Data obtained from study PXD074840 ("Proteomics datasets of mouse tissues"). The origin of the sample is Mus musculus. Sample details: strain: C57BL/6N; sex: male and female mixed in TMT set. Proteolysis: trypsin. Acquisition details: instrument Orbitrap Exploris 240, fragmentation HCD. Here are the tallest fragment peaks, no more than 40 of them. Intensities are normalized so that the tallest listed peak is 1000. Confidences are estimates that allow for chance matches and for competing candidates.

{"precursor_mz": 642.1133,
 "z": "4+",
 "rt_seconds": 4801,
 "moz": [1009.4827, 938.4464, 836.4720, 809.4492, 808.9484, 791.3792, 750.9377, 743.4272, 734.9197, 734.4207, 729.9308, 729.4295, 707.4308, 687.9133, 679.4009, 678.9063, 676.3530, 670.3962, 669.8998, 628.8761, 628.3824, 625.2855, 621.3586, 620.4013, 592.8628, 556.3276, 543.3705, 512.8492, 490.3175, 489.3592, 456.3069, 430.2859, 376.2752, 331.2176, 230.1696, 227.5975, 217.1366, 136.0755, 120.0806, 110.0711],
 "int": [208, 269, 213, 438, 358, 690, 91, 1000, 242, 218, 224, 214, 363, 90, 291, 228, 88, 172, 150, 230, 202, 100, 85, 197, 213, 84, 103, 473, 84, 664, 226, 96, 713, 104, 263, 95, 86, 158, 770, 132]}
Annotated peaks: y1 +K(tmt) 376.2752, y2 +I 489.3592, y3 +M 620.4013, y4 +S 707.4308, y5 +E 836.4720, b5 2+ 456.3069, b6 2+ +I 512.8492, b7 2+ +C(cam) 592.8628, b8 2+ +A 628.3824, b9 2+ +T 678.9063, b10 2+ +Q(deam) 743.4272, b11 2+ +M 808.9484, b9-H2O 2+ 669.8998, b9-NH3 2+ 670.3962, b10-H2O 2+ 734.4207, b10-NH3 2+ 734.9197, tag ion 230.1696, b11 2+ 13C 809.4492
Match: (tmt)-AGK(tmt)PVIC(cam)ATQ(deam)MLESMIK(tmt)
Certainty: very likely, 95%
Other contenders: nothing close
Error: -4.2 ppm
Matched intensity: 60%
Backbone bonds with an ion: 12 of 16
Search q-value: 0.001
Protein match: Pyruvate kinase PKM (Pkm, P52480)
Measured neutral mass: 2564.424 Da
Residues whose order the peaks leave open: A1-V5